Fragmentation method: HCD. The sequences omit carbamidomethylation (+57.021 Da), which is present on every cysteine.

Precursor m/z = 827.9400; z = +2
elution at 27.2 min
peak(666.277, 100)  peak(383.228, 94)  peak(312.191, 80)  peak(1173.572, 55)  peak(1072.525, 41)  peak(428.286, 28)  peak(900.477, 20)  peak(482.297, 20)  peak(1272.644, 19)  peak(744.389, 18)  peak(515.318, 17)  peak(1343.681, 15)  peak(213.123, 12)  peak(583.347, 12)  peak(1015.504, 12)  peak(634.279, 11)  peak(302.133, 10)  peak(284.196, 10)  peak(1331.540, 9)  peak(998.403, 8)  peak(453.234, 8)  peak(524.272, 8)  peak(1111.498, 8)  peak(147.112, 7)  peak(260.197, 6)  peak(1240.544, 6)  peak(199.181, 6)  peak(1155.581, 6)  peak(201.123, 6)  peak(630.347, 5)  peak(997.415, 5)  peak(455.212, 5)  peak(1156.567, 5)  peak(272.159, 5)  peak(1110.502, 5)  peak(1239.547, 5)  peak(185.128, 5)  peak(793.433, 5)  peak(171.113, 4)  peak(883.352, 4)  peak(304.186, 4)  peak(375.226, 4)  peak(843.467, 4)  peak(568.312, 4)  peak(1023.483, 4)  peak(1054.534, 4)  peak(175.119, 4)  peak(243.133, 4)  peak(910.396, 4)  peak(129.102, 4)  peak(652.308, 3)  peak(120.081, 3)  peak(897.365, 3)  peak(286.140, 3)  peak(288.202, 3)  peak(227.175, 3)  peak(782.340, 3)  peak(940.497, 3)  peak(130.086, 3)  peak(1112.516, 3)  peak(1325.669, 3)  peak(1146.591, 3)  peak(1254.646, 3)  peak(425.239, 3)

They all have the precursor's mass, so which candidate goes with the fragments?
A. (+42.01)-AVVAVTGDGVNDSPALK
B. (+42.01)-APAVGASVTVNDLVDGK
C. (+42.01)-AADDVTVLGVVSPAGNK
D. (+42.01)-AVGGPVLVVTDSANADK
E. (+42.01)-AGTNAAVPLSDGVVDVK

The peptide is (+42.01)-AVVAVTGDGVNDSPALK (A). The b and y ion matches total 17 for A, 2 for B, 1 for C, 2 for D and 1 for E.

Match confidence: 99%
Identified fragments:
- 129.10: y1-H2O
- 130.09: y1-NH3
- 147.11: y1
- 171.11: internal-VA
- 185.13: a2
- 201.12: internal-VT
- 213.12: b2
- 260.20: y2
- 272.16: internal-AVT
- 284.20: a3
- 312.19: b3
- 383.23: b4
- 428.29: y4
- 482.30: b5
- 515.32: y5
- 583.35: b6
- 630.35: y6
- 744.39: y7
- 900.48: y9
- 1015.50: y10
- 1072.53: y11
- 1173.57: y12
- 1272.64: y13
- 1325.67: y14-H2O
- 1343.68: y14